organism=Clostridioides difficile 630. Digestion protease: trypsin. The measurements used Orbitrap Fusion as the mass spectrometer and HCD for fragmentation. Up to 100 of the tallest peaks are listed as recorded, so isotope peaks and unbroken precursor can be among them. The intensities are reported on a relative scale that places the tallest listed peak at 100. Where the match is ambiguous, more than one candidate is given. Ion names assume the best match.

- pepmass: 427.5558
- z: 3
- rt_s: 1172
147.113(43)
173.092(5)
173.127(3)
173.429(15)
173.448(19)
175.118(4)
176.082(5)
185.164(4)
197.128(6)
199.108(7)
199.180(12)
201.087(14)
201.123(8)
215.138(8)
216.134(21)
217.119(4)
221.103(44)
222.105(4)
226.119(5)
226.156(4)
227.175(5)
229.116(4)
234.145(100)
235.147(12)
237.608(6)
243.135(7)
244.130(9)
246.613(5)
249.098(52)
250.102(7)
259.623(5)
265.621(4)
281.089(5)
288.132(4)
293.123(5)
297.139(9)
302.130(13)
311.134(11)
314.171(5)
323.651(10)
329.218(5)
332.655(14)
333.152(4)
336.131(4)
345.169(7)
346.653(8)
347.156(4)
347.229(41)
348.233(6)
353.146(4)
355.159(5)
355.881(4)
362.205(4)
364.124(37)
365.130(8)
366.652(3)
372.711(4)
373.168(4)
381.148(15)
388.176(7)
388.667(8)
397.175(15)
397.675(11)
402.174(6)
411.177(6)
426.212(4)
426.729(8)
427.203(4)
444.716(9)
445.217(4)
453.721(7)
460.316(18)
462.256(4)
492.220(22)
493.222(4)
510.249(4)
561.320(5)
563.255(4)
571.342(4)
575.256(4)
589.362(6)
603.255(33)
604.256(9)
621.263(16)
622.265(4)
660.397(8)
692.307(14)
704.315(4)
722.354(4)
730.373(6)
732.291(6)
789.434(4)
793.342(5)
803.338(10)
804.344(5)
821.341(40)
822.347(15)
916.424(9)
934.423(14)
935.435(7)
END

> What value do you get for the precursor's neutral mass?
That works out to 1279.646 Da: (m/z − 1.00728) × 3.

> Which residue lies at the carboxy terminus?
K = lysine.

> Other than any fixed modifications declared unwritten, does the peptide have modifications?
Yes, this peptide has cyclisation to pyroglutamate on the N-terminus.

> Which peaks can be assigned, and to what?
y2 (234.145) | b2 (249.098) | a2 (221.103) | y1 (147.113) | y3 (347.229) | b7 (821.341) | b3 (364.124) | b5-H2O (603.255) | b4 (492.220) | y2-H2O (216.134) | y4 (460.316) | b5 (621.263) | b7 iso1 (822.347) | internal EA (201.087) | b6 (692.307) | b8 (934.423) | b5-H2O²⁺ (302.130) | internal II-CO (199.180) | y2 iso1 (235.147) | b5²⁺ (311.134) | b7-H2O (803.338) | internal DK (244.130) | b8-H2O (916.424) | b5-H2O iso1 (604.256) | b6²⁺ (346.653) | internal EI-CO (215.138) | y6 (660.397) | b3 iso1 (365.130) | internal IS (201.123) | internal EI (243.135) | b8 iso1 (935.435) | b2 iso1 (250.102) | y3 iso1 (348.233) | b7²⁺ (411.177) | b4-H2O²⁺ (237.608) | y5 (589.362) | b7-H2O²⁺ (402.174) | a7 (793.342) | b7-H2O iso1 (804.344) | internal EA-CO (173.092) | b4²⁺ (246.613) | internal II (227.175) | internal AEI (314.171) | y3-H2O (329.218) | b6²⁺ iso1 (347.156) | a3 (336.131) | b4 iso1 (493.222) | b5 iso1 (622.265) | y5-H2O (571.342) | y7 (789.434) | a2 iso1 (222.105) | y2-NH3 (217.119) | internal IS-CO (173.127)

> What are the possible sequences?
[Gln->pyro-Glu]-QHDKEAEIISK
Confidence: near certain

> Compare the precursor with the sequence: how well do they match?
With a calculated m/z of 427.5542, the error comes to +3.7 ppm.